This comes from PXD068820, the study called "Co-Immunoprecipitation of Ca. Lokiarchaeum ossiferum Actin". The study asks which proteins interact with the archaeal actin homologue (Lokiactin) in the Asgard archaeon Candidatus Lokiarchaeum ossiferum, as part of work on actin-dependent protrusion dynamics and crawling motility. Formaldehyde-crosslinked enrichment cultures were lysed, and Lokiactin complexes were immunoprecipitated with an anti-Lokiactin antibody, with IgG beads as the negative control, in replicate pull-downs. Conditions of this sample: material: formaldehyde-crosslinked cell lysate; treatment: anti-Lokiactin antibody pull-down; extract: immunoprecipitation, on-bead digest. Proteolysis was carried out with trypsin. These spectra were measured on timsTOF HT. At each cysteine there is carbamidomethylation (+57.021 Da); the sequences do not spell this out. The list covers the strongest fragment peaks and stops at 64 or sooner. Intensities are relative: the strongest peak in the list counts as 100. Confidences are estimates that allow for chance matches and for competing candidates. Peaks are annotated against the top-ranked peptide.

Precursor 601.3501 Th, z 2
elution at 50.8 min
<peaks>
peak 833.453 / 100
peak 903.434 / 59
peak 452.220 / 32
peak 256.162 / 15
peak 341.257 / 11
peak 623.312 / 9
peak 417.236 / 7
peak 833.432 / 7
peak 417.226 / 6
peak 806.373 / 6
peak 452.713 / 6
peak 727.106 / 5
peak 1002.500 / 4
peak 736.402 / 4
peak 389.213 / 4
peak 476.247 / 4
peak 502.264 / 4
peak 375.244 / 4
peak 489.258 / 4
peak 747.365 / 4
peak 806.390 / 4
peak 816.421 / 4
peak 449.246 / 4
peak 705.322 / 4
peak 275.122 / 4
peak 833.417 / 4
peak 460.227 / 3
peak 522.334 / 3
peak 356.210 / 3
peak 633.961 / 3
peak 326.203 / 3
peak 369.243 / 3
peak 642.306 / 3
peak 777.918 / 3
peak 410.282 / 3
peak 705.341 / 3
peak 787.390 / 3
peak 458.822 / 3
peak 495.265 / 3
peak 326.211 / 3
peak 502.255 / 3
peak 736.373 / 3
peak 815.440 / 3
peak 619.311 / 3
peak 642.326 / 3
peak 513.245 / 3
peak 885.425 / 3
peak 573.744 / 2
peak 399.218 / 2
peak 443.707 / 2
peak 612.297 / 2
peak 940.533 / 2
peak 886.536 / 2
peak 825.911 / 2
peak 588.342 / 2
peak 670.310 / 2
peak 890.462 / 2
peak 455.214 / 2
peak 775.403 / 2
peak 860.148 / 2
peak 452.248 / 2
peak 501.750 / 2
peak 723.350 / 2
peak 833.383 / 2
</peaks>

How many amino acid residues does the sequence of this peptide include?
Peptide length = 11 residues.

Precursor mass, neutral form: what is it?
In daltons, 1200.686, from (m/z − 1.00728) × 2.

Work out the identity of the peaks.
| m/z | ion |
|---|---|
| 833.453 | y7 |
| 256.162 | b3 |
| 623.312 | y5 |
| 417.226 | y7²⁺ |
| 736.402 | y6 |
| 476.247 | y4 |
| 816.421 | y7-NH3 |
| 369.243 | b4 |
| 815.440 | y7-H2O |

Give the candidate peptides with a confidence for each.
1. AALIPIFQNSK [99%]
Likely also present: LSVPTSEWQR [z=2] - y3 489.258, y6 806.373, y7 903.434, y8 1002.500